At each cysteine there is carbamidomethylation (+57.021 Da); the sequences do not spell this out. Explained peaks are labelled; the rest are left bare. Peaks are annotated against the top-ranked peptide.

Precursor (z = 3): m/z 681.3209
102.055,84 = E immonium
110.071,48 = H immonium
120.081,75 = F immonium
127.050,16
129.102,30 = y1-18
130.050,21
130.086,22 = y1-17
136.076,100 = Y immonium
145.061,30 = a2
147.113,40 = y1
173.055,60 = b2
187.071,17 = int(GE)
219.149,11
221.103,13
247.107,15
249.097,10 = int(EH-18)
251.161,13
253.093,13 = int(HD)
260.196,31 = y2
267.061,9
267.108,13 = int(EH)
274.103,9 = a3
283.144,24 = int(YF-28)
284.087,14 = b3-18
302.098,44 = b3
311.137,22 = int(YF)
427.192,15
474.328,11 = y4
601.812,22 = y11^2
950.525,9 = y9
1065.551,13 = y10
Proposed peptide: DGEYFVEHDGGNTFTILK (fairly high)
Modified residues: none; Calculated monoisotopic mass: 2040.9429 Da; Intensity explained: 87%; Backbone bonds with an ion: 8 of 17; Protein match: RCG31930 (Mup4, A0A8I6A4R9); Taxon: Rattus norvegicus

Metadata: The origin of the sample is Rattus norvegicus. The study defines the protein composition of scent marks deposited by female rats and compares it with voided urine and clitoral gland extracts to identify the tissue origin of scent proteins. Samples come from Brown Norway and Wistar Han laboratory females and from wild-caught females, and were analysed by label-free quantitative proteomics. Sample details: method: nanoLC-MS/MS, data-dependent acquisition, label-free. Proteolysis: trypsin.